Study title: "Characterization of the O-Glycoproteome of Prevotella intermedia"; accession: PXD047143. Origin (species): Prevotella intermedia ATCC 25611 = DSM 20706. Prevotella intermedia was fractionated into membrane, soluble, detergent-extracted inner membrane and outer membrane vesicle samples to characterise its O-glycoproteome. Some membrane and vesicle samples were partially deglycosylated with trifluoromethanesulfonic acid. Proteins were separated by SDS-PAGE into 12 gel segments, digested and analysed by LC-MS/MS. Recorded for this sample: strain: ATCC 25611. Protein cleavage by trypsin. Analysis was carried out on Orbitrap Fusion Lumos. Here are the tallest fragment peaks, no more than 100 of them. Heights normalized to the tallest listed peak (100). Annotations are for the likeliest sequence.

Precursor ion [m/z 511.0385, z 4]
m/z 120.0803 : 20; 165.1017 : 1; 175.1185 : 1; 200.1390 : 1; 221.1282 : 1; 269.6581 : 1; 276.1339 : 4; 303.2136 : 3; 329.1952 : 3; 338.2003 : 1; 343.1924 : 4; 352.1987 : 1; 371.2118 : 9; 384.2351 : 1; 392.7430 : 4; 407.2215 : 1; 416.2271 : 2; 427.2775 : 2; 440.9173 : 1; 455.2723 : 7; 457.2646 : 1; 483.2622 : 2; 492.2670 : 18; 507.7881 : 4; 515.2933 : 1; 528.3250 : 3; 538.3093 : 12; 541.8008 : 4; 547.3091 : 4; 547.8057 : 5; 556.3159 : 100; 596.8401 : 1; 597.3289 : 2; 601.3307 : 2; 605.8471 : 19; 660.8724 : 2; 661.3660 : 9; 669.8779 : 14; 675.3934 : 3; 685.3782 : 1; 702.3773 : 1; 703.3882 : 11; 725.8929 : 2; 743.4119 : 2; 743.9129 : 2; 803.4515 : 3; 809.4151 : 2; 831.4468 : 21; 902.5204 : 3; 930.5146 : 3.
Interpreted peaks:
  303.2136 y2
  515.2933 y4
  392.7430 y6++
  457.2646 y7++
  507.7881 y8++
  371.2118 y9+++
  605.8471 y10++
  669.8779 y11++
  743.4119 y12++
  384.2351 b4
  455.2723 b5
  556.3159 b6
  703.3882 b7
  352.1987 b7++
  831.4468 b8
  416.2271 b8++
  930.5146 b9
  547.3091 y9-H2O++
  547.8057 y9-NH3++
  596.8401 y10-H2O++
  660.8724 y11-H2O++
  661.3660 y11-NH3++
  538.3093 b6-H2O
  269.6581 b6-H2O++
  685.3782 b7-H2O
  343.1924 b7-H2O++
  407.2215 b8-H2O++
  803.4515 b15-H2O++
  427.2775 a5
  528.3250 a6
  675.3934 a7
  902.5204 a9
  276.1339 internal FQ
  120.0803 imm. F
  743.9129 y12++ isotope
First choice: RIGGATFQVPTEIRPDRK
Conf.: 99%
Elemental formula: C89H149N29O26; Bond coverage: 11 of 17; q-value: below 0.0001